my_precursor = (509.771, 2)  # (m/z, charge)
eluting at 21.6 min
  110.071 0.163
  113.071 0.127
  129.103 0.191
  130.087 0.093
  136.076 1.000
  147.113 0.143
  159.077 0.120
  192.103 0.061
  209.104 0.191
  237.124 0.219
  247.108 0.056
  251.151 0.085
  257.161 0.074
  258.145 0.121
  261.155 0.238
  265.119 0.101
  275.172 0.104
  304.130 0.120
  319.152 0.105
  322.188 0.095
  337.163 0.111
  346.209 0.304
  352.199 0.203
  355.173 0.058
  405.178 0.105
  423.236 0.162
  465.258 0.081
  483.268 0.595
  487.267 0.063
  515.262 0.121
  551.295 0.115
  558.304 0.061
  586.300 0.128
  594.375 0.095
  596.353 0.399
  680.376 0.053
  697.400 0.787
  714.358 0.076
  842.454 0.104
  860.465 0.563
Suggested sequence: GTYTIHAQK (secure)
Intensity explained: 85%
Bond coverage: 7 of 8
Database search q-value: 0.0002
Neutral mass: 1017.527 Da
Assigned peaks:
147.113  y(1)
275.172  y(2)
346.209  y(3)
483.268  y(4)
596.353  y(5)
697.400  y(6)
860.465  y(7)
159.077  b(2)
129.103  y(1)-H2O
130.087  y(1)-NH3
257.161  y(2)-H2O
258.145  y(2)-NH3
465.258  y(4)-H2O
680.376  y(6)-NH3
842.454  y(7)-H2O
304.130  b(3)-H2O
405.178  b(4)-H2O
209.104  internal HA
237.124  internal TY-CO
247.108  internal TY-H2O
251.151  internal IH
265.119  internal TY
322.188  internal IHA
337.163  internal HAQ
352.199  internal TIH
423.236  internal TIHA
515.262  internal YTIH
110.071  imm H
136.076  imm Y

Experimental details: Sample from Homo sapiens. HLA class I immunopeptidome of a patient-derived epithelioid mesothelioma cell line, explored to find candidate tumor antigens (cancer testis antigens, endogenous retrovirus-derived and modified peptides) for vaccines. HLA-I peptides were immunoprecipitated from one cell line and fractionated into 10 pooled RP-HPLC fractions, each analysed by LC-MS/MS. Measurement was carried out with no protease digestion. The instrument used was Orbitrap Fusion.